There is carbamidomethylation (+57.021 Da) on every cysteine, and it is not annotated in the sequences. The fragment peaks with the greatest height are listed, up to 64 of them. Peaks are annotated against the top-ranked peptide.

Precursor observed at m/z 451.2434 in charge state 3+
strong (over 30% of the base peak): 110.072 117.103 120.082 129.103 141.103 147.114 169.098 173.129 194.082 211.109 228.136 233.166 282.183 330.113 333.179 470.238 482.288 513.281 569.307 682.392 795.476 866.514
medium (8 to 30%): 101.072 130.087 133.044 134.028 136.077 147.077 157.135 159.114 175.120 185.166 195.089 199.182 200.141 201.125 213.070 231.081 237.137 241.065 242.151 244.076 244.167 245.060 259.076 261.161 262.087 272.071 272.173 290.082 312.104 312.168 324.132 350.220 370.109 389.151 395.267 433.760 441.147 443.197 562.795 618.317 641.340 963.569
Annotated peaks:
  147.11 y1
  333.18 y3
  470.24 y4
  569.31 y5
  682.39 y6
  795.48 y7
  866.51 y8
  433.76 y8++
  963.57 y9
  482.29 y9++
  389.15 b3
  129.10 y1-H2O
  130.09 y1-NH3
  618.32 y11-NH3++
  211.11 b2-H2O
  201.13 a2
  282.18 int PAL
  324.13 int HGE
  350.22 int IVH
  395.27 int PALI
  110.07 imm H
  133.04 imm C(cam)
Interpretation: VQ[Deamidated]CPALIVHGEK (0.85) / VQCPALIVHGEK selected as M+1 (0.10)
Either deamidation, or the instrument picked a heavier isotope.
Chemical formula: C59H98N16O18S
Theoretical neutral mass: 1350.6966 Da
Precursor mass error: +8.7 ppm
Protein: Serine hydrolase BPHL (BPHL, Q86WA6)
Location: 232-243
Protein's organism: Homo sapiens
Precursor neutral mass: 1350.708 Da
Order not shown by the fragments: V1-C3, G10-E11

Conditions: The specimen is from Homo sapiens. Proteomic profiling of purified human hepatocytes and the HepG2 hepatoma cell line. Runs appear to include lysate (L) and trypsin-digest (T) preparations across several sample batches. Experimental condition: method: Q Exactive, LC-MS/MS. The digesting enzyme was trypsin. Fragmentation used: HCD.